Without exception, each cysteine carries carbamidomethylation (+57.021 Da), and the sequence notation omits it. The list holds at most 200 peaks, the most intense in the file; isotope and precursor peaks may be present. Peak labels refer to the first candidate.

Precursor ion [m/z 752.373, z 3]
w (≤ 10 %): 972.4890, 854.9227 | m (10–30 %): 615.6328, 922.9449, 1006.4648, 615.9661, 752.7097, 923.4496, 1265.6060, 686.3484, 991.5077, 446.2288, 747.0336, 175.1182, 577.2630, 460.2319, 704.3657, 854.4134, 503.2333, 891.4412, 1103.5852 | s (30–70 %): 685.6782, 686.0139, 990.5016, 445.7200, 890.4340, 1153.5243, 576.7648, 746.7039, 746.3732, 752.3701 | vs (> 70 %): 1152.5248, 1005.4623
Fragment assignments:
- y_1+, 175.1182
- y_8++, 445.7200
- b_9++, 460.2319
- y_9++, 503.2333
- y_10++, 576.7648
- y_10++ M+1, 577.2630
- y_19+++, 685.6782
- y_19+++ M+1, 686.0139
- y_19+++ M+2, 686.3484
- y_6+, 704.3657
- prec-H2O+++, 746.3732
- prec-H2O+++ M+1, 746.7039
- prec-H2O+++ M+2, 747.0336
- prec+++, 752.3701
- prec+++ M+1, 752.7097
- y_16++, 854.4134
- y_16++ M+1, 854.9227
- y_8+, 890.4340
- y_8+ M+1, 891.4412
- y_17++, 922.9449
- y_17++ M+1, 923.4496
- b_10-H2O+, 972.4890
- b_10+, 990.5016
- b_10+ M+1, 991.5077
- y_9+, 1005.4623
- y_9+ M+1, 1006.4648
- b_11+, 1103.5852
- y_10+, 1152.5248
- y_10+ M+1, 1153.5243
- y_11+, 1265.6060
Assignment: EAPLHASNVAIFN(deam)GETNKADR - 90%
Modifications: deamidation on N13
Molecular formula: C96H151N29O34
Calculated mass: 2254.0978 Da
Matched intensity: 93%
Backbone bonds with an ion: 10 of 20
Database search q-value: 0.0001
Species: Pseudomonas putida

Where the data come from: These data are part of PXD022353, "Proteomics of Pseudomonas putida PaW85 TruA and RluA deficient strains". The sample derives from Pseudomonas putida KT2440. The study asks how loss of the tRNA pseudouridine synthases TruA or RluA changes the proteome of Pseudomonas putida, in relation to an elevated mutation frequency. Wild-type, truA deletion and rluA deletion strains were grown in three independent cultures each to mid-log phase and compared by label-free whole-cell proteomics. Enzyme used for proteolysis: trypsin. The peptides were measured on LTQ Orbitrap XL.